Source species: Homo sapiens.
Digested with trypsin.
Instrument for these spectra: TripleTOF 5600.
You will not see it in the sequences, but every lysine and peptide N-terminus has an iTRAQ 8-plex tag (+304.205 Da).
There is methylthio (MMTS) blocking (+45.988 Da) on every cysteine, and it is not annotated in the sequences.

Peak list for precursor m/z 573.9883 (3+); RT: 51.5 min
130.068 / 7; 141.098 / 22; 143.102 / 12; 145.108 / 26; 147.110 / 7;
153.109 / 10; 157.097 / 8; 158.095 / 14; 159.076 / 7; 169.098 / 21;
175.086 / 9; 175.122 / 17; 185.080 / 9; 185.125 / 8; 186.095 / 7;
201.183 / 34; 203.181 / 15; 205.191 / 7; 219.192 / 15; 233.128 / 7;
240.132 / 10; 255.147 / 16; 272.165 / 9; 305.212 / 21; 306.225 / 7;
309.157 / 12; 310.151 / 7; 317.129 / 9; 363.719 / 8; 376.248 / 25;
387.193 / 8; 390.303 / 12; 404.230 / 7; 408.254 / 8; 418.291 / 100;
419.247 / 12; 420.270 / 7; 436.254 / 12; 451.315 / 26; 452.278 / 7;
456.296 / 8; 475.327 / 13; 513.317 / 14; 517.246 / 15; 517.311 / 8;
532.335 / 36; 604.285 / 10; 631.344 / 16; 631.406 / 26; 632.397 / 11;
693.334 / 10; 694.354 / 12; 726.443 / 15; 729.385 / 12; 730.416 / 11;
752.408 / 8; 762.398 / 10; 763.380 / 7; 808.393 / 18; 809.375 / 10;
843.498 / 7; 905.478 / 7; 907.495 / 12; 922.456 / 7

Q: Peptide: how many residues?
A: Peptide length = 14 residues.

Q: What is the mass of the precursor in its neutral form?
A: In daltons, 1718.943, from (m/z − 1.00728) × 3.

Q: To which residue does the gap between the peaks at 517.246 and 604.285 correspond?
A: The interval measures 87.039 and matches serine (S), residue mass 87.032.

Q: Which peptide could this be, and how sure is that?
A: AVGVPALGFSPMNR (prob. 0.99)

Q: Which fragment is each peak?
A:
ion	m/z
y(4)	517.246
y(5)	604.285
y(7)	808.393
b(1)	376.248
b(2)	475.327
b(3)	532.335
b(4)	631.406
y(1)-NH3	158.095
cleaved tag	305.212

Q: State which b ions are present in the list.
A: b1, b2, b3 and b4.